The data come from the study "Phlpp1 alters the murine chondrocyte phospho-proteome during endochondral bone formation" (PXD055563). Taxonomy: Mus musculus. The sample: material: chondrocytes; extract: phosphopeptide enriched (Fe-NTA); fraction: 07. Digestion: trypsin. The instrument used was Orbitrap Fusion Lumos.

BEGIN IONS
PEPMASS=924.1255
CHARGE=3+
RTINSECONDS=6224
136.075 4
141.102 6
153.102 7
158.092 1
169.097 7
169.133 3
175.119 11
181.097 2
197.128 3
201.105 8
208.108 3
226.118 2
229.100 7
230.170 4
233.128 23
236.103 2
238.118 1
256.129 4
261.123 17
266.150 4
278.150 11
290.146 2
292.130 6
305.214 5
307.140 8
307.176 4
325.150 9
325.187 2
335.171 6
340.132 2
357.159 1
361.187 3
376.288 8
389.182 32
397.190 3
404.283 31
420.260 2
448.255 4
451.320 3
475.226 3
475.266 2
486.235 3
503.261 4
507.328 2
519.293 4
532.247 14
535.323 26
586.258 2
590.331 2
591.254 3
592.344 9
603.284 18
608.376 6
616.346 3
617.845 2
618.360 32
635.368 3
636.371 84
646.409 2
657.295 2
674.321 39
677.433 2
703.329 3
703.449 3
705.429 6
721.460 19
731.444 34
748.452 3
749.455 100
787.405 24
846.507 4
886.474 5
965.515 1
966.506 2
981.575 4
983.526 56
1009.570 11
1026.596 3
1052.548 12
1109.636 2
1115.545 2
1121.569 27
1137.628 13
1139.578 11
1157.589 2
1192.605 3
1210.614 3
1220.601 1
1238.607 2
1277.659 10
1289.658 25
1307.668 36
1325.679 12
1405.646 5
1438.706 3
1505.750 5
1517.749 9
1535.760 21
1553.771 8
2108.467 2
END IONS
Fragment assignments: 175.12 [y1 +R]; 290.15 [y2 +D]; 475.23 [y4 +GQ]; 238.12 [y4^2+]; 532.25 [y5 +G]; 603.28 [y6 +A]; 1405.65 [y14]; 703.33 [y14^2+]; 404.28 [b1 +[TMTpro]-V]; 535.32 [b2 +M]; 636.37 [b3 +T]; 749.46 [b4 +I]; 846.51 [b5 +P]; 1009.57 [b6 +Y]; 1137.63 [b7 +Q]; 158.09 [y1-17]; 586.26 [y6-17]; 618.36 [b3-18]; 731.44 [b4-18]; 376.29 [a1]; 507.33 [a2]; 608.38 [a3]; 721.46 [a4]; 981.58 [a6]; 1109.64 [a7]; 141.10 [internal-PA-28]; 169.10 [internal-PA]; 169.13 [internal-PV-28]; 197.13 [internal-PV]; 201.11 [internal-PM-28]; 226.12 [internal-QP]; 229.10 [internal-PM]; 233.13 [internal-PY-28]; 256.13 [internal-PAS]; 261.12 [internal-PY]; 292.13 [internal-YQ]; 357.16 [internal-QPM]; 389.18 [internal-PYQ]; 397.19 [internal-PMPA]; 486.24 [internal-PYQP]; 136.08 [immonium Y]; 305.21 [tag ion]
Putative IDs:
1. [TMTpro]-VMTIPYQPMPASSPVIC[Trioxidation]AGGQDR, probability 80%
2. anything else, probability 20%
Observed mass: 2769.355 Da